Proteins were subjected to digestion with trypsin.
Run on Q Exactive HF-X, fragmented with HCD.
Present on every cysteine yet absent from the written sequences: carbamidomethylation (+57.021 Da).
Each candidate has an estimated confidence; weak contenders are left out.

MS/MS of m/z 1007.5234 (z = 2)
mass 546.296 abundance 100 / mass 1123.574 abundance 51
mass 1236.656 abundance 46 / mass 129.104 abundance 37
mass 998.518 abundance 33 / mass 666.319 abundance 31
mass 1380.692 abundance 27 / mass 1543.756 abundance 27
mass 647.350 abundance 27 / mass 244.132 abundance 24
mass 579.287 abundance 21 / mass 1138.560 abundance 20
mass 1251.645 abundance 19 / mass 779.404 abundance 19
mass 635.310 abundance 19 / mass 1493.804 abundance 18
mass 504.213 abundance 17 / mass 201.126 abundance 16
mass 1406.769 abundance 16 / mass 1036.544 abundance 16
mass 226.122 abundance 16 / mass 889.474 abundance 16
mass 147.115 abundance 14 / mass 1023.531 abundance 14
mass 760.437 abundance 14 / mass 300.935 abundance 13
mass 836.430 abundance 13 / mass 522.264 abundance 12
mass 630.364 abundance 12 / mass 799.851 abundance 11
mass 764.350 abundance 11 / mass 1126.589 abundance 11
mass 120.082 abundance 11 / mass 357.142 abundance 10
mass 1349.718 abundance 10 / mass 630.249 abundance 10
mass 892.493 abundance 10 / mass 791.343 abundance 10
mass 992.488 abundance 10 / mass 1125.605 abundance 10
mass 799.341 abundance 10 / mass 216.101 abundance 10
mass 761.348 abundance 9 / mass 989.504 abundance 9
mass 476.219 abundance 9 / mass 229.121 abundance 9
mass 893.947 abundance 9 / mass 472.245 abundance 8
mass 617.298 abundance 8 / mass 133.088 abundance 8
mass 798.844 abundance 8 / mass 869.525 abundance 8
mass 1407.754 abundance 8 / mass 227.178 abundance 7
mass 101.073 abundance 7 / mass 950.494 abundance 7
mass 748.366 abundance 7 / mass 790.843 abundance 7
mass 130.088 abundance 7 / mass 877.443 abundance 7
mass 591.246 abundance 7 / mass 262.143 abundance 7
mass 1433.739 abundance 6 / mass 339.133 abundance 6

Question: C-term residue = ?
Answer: Lysine (K).

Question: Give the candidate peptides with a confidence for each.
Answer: QSTGFSGIISFELTPGSSAK (prob. 0.99)

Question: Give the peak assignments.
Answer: 147.115 y1, 546.296 y6, 647.350 y7, 760.437 y8, 889.474 y9, 1036.544 y10, 1123.574 y11, 1236.656 y12, 1406.769 y14, 1493.804 y15, 216.101 b2, 129.104 y1-H2O, 130.088 y1-NH3, 201.126 y2-NH3, 357.142 b4-NH3, 504.213 b5-NH3, 591.246 b6-NH3, 101.073 a1, 998.518 prec-H2O(2+), 227.178 internal II, 120.082 Imm-F
Another precursor seems to contribute: DLDKYELDMLLSGPYDK/2 at m/z 1008.00, with 229.121 b2, 262.143 y2, 472.245 b4, 522.264 y4, 579.287 y5, 635.310 b5, 666.319 y6, 779.404 y7, 877.443 b7, 892.493 y8, 1023.531 y9, 1138.560 y10, 1251.645 y11, 1380.692 y12, 1543.756 y13